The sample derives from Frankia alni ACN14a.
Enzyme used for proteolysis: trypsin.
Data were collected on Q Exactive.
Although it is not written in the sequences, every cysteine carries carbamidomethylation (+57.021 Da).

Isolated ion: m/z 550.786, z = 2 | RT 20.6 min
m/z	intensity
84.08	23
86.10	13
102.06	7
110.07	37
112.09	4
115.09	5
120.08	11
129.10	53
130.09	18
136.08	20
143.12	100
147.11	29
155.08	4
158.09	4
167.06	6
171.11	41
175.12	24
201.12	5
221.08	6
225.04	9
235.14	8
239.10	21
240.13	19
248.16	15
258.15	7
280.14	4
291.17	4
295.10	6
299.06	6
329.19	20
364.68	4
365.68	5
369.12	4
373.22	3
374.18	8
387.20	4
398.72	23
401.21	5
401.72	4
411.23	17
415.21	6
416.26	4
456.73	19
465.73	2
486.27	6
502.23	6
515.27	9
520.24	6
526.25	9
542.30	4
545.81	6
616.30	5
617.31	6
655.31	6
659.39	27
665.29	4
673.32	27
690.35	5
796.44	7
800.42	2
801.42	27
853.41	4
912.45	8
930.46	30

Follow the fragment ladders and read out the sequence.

The precursor ion at m/z 550.786 carries charge 2+, so its neutral mass is 1099.557 Da.

y series, C-terminal end first, starting from the mass of water plus a proton (19.018):
y1 147.11: +128.09 = K
y2 248.16: +101.05 = T
y3 411.23: +163.07 = Y
y4 526.25: +115.02 = D
y5 673.32: +147.07 = F
y6 801.42: +128.10 = K
y7 930.46: +129.04 = E
Final y -> MH+: 170.10 = a gap that could be A + V, or G + L/I

Here is the b series, read from the N-terminus and starting from a proton (1.007):
b2 171.11: +170.10 = a gap that could be A + V, or G + L/I
b 690.35: +519.24 = unidentified residues
b 853.41: +163.06 = Y
How far from the last b ion to MH+ minus water? 229.14 = a gap that could be K + T

Reading, N- to C-terminus: <170.10>EKFDYTK (unresolved stretches are given as masses).

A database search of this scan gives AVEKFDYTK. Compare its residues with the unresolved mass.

170.10: AV, 170.106 by calculation
Calculated mass 1099.555 Da; observed 1099.557 Da.

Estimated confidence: confident, 99%
Fragment ions: 84.08 [immonium K-NH3] | 102.06 [immonium E] | 120.08 [immonium F] | 129.10 [y1-H2O] | 130.09 [y1-NH3] | 136.08 [immonium Y] | 143.12 [a2] | 147.11 [y1] | 171.11 [b2] | 240.13 [int EK-H2O] | 248.16 [y2] | 258.15 [int EK] | 401.21 [y6^2] | 411.23 [y3] | 456.73 [y7-H2O^2] | 465.73 [y7^2] | 515.27 [y8^2] | 520.24 [int EKFD] | 526.25 [y4] | 655.31 [y5-H2O] | 673.32 [y5] | 690.35 [b6] | 801.42 [y6] | 853.41 [b7] | 912.45 [y7-H2O] | 930.46 [y7]